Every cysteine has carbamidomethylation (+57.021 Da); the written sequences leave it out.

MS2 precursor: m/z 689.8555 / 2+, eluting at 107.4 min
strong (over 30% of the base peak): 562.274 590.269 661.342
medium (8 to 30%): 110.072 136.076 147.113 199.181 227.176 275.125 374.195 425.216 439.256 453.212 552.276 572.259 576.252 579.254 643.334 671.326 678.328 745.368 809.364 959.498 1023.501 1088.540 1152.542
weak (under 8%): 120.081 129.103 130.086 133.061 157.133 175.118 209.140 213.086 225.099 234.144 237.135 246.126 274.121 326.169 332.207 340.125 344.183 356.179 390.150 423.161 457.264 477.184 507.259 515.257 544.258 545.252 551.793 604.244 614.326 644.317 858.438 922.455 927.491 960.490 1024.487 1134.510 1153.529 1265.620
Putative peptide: ILETIMVQEM(+15.99)R, near certain, 98%
Calculated monoisotopic mass: 1377.6996 Da
Precursor error: -2.3 ppm
Protein match: RB transcriptional corepressor like 1 (RBL1, A0A8V0ZZS3)
Position in protein: 509-519
Organism: Gallus gallus
Order not fixed by the main ion series: Q8-M10
Ions assigned: {"175.118": "y1", "199.181": "a2", "227.176": "b2", "326.169": "int(LET-H2O)", "344.183": "int(LET)", "439.256": "b4-H2O", "453.212": "y7-NH3^2+", "457.264": "b4", "515.257": "y4-CH4SO", "579.254": "y4", "614.326": "y5-CH4SO", "678.328": "y5", "745.368": "y6-CH4SO", "809.364": "y6", "922.455": "y7", "959.498": "y8-CH4SO", "1023.501": "y8", "1088.540": "y9-CH4SO", "1134.510": "y9-H2O", "1152.542": "y9", "1265.620": "y10"}

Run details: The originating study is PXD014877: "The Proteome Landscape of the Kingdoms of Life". Enzyme: trypsin. Acquisition: HCD on Q Exactive.